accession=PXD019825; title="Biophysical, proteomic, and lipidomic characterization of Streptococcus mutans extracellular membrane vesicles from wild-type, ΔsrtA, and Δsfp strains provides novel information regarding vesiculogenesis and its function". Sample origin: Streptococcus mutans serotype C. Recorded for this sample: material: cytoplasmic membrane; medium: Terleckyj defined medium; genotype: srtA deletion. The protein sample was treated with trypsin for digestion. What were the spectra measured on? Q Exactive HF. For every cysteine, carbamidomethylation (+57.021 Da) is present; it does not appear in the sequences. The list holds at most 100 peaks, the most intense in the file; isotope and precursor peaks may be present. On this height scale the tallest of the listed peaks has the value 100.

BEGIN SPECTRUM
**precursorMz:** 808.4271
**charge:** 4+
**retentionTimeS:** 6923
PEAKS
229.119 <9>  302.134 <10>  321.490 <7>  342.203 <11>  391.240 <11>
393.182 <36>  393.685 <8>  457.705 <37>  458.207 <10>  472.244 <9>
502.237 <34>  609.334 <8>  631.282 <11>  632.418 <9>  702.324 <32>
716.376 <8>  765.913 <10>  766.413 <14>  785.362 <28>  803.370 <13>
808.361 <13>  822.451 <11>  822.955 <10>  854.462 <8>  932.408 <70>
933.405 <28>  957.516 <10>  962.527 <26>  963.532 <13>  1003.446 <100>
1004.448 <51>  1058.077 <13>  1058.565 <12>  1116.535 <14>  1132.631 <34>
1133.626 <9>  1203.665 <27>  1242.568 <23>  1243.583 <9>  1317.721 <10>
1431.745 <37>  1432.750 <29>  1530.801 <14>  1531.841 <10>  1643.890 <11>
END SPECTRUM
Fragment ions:
229.119	internal DI
302.134	internal EAT
391.240	y3
393.182	b7-H2O++
393.685	b7-H2O++ 13C
457.705	b8-H2O++
458.207	b8-H2O++ 13C
502.237	b4
631.282	b5
632.418	y5
702.324	b6
716.376	y13++
765.913	y14++
766.413	y14++ 13C
785.362	b7-H2O
803.370	b7
822.451	y15++
822.955	y15++ 13C
932.408	b8
933.405	b8 13C
962.527	y8
963.532	y8 13C
1003.446	b9
1004.448	b9 13C
1058.077	y20++
1058.565	y9-NH3
1116.535	b10
1132.631	y10
1133.626	y10 13C
1203.665	y11
1242.568	b12-H2O
1317.721	y12
1431.745	y13
1432.750	y13 13C
1530.801	y14
1643.890	y15
Candidates:
1) RMVDEATEALGSVDILVNNAGITNDKLMLK (prob. 0.99)
Precursor mass error: +3.3 ppm
Share of listed intensity explained: 91%
Backbone bonds with an ion: 16 of 29
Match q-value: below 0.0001
Neutral mass: 3229.679 Da
Residues whose order the peaks leave open: R1-D4, G11-I15, G21-I22, T23-D25, K26-L27, M28-K30